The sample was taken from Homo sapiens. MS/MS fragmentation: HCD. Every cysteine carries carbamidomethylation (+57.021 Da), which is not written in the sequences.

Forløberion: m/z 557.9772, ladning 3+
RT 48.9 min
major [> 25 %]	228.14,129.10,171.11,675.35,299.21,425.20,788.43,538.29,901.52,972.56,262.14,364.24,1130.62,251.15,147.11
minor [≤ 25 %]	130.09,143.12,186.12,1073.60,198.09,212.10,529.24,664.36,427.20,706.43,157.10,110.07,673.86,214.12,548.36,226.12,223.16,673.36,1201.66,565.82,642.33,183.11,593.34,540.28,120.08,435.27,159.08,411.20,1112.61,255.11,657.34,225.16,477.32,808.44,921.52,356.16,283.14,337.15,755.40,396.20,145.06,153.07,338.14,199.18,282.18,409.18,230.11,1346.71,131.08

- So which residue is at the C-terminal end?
  K = lysine.

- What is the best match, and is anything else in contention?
  - LGGVGSAGTALLHIYDK (confident, 99%)

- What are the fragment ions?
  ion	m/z
imm(H)	110.07
y1-H2O	129.10
y1-NH3	130.09
internal SA-CO	131.08
a2	143.12
internal GS	145.06
y1	147.11
internal GV	157.10
internal SA	159.08
b2	171.11
internal AGT-H2O	212.10
internal GGV	214.12
internal LH-CO	223.16
b3	228.14
internal AGT	230.11
internal LH	251.15
y2	262.14
internal LLH	364.24
y3	425.20
internal ALLH	435.27
internal LLHI	477.32
internal HIYD	529.24
y4	538.29
y10(2+)	565.82
y5-H2O	657.34
y13-H2O(2+)	664.36
y13(2+)	673.36
y13(2+) iso1	673.86
y5	675.35
y6	788.43
y7	901.52
y8	972.56
y9	1073.60
y10-H2O	1112.61
y10	1130.62
y11	1201.66

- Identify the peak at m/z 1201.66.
  m/z 1201.66 = y11; the last 11 residues (AGTALLHIYDK), charge 1+.

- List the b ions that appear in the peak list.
  b2 and b3.

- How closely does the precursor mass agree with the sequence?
  Taking 557.9737 as the calculated m/z, the error equals +6.3 ppm.